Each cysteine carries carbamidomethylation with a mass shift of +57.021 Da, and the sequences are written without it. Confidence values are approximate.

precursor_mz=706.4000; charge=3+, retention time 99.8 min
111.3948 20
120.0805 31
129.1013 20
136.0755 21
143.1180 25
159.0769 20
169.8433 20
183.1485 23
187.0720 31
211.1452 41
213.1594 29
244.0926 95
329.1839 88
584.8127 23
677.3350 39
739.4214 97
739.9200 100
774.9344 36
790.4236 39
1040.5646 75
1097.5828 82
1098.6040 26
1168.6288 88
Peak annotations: 159.0769 [a2]; 183.1485 [PL-CO internal]; 187.0720 [b2]; 211.1452 [PL internal]; 213.1594 [IV internal]; 244.0926 [b3]; 329.1839 [LGGT internal]; 584.8127 [y11^2]; 677.3350 [y6]; 739.4214 [y14^2]; 739.9200 [y14^2 iso1]; 774.9344 [y15^2]; 790.4236 [y7]; 1040.5646 [y9]; 1097.5828 [y10]; 1168.6288 [y11]
Putative peptide: GEGIVIAPLVAGHLLGGTTWR
ID confidence: highly likely
Modified residues: none
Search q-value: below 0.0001
Precursor neutral mass: 2116.178 Da

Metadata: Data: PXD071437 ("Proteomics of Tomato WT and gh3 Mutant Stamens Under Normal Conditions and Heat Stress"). Organism: Solanum lycopersicum. Sample conditions: strain: Micro-Tom; material: stamens from 10 mm floral buds. The protease here was trypsin. Instrument = Q Exactive.